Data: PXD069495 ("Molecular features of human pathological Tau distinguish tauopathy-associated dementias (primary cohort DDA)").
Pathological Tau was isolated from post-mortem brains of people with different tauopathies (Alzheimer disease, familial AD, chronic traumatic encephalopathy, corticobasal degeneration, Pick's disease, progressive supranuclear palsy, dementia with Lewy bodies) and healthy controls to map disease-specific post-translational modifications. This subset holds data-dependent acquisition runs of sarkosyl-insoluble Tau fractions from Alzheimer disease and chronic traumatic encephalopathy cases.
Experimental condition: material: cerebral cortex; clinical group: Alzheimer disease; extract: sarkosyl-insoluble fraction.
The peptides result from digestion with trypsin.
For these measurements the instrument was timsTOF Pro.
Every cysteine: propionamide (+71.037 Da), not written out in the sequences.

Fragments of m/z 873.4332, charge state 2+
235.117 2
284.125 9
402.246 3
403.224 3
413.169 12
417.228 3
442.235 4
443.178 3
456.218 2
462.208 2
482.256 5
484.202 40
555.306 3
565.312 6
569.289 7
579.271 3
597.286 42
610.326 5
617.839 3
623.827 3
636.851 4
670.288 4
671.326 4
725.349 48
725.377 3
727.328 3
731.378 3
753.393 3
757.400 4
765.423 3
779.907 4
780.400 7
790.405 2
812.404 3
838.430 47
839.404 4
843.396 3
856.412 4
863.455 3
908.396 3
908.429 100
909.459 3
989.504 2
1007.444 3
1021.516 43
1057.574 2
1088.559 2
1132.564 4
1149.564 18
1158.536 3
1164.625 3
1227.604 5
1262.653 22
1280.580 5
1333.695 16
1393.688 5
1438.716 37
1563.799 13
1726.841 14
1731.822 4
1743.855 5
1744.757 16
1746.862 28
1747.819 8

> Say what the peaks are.
284.125  b3
402.246  y3
413.169  b4
484.202  b5
565.312  y4
569.289  a6
579.271  b6-18
597.286  b6
725.349  b7
838.430  b8
908.429  y7
1021.516  y8
1132.564  y9-17
1149.564  y9
1262.653  y10
1333.695  y11

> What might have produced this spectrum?
DPAEALQLPMDYVQR
Certainty: fairly confident, 90%
Other contenders: none in contention

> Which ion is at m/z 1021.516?
The m/z 1021.516 peak is y8, meaning the last 8 residues (LPMDYVQR), charge 1+.

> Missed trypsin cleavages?
It has none.

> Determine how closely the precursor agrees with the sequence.
The calculated m/z equals 873.4300; accordingly, the error equals +3.7 ppm.